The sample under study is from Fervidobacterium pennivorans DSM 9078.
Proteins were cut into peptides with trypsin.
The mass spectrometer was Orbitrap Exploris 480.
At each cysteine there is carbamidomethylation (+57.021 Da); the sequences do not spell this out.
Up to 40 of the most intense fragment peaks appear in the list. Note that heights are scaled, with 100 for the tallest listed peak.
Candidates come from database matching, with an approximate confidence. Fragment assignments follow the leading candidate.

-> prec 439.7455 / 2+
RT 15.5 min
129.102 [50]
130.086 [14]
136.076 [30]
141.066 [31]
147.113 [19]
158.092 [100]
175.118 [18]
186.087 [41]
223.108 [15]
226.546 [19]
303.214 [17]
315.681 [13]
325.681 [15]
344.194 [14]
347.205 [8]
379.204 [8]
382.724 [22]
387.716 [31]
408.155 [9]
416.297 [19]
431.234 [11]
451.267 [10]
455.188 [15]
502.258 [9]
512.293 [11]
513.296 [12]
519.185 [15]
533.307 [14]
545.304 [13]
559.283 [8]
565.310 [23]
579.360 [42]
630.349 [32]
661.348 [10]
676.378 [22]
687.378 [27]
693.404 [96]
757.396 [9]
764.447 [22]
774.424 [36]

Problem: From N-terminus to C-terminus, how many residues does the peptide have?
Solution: Number of residues: 7.

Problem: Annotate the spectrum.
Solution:
ion	m/z
y1	147.113
y2	303.214
y3	416.297
y4	579.360
y5	693.404
y5^2+	347.205
y6	764.447
y6^2+	382.724
b2	186.087
y1-H2O	129.102
y1-NH3	130.086
y5-NH3	676.378
a2	158.092
precursor-NH3^2+	431.234
imm. Y	136.076

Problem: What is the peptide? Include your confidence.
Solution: NANYLRK, probability 99%

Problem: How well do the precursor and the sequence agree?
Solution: Referenced to the computed m/z of 439.7458, the error is -0.6 ppm.

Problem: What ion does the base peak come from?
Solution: m/z 158.092 is identified as a2, representing the first 2 residues (NA), charge 1+, minus CO.